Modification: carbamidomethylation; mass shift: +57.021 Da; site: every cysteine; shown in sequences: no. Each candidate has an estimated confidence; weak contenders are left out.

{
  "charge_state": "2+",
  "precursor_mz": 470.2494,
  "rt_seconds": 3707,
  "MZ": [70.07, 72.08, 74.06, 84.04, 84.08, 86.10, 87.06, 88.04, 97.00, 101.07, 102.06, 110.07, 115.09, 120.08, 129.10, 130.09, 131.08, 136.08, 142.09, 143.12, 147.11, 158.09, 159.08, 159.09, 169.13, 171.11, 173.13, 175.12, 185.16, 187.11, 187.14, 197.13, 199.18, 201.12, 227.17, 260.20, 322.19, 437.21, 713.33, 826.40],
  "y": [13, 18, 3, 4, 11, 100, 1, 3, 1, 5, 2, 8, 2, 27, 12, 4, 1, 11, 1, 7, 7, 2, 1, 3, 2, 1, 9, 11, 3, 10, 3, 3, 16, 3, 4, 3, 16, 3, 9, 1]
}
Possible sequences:
1) ILFEDFR: 98%
Elemental formula: C45H66N10O12; Theoretical neutral mass: 938.4862 Da; Backbone bonds with an ion: 4 of 6; Source protein: Prolyl 3-hydroxylase OGFOD1 (OGFOD1, Q8N543); Species: Homo sapiens; Neutral mass: 938.484 Da; Stretches of unproven order: F3-E4
Fragment matches:
Imm-L/I 86.10
Imm-F 120.08
y2 322.19
a2 199.18
y1 175.12
y5 713.33
b2 227.17
Imm-E-H2O 84.04
Imm-D 88.04
y3 437.21
y1-NH3 158.09
Imm-E 102.06

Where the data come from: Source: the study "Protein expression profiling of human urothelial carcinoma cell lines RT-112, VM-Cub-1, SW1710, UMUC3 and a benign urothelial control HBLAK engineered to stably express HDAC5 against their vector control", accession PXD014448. Species sampled: Homo sapiens. Sample details: strain: UM-UC-3; material: cultured cells; genotype: empty vector control; health: urothelial carcinoma; medium: DMEM GlutaMAX with 10% fetal calf serum. The proteins were cleaved with trypsin. MS instrument: Q Exactive | fragmentation: HCD.